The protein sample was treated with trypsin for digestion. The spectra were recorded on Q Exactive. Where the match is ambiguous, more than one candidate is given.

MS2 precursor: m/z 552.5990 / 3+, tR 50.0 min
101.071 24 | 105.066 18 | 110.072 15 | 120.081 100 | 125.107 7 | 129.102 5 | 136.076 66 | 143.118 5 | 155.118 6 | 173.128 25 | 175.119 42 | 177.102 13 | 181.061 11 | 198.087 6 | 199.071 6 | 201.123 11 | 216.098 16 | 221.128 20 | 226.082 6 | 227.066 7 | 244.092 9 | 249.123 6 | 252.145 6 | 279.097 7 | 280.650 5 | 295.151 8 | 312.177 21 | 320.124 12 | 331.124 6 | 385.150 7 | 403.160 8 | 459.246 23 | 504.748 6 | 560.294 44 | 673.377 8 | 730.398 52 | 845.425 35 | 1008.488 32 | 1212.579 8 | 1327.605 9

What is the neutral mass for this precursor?
M = (m/z − 1.00728) × 3 = 1654.775 Da.

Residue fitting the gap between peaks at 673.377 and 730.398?
Difference 57.021, in line with glycine (G) (residue mass 57.021).

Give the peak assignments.
175.12 = y1, 312.18 = y2, 459.25 = y3, 560.29 = y4, 280.65 = y4(2+), 673.38 = y5, 730.40 = y6, 845.43 = y7, 1008.49 = y8, 504.75 = y8(2+), 1212.58 = y10, 1327.61 = y11, 201.12 = b2, 295.15 = y2-NH3, 173.13 = a2, 198.09 = int SQ-H2O, 216.10 = int SQ, 221.13 = int TF-CO, 244.09 = int QD, 249.12 = int TF, 279.10 = int YD, 320.12 = int DGF, 331.12 = int SQD, 101.07 = Q immonium, 110.07 = H immonium, 120.08 = F immonium, 136.08 = Y immonium

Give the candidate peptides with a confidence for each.
  LSQDGFYDGLTFHR (very strong)

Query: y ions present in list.
y1, y2, y3, y4, y5, y6, y7, y8, y10 and y11.

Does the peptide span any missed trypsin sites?
Missed cleavages: none.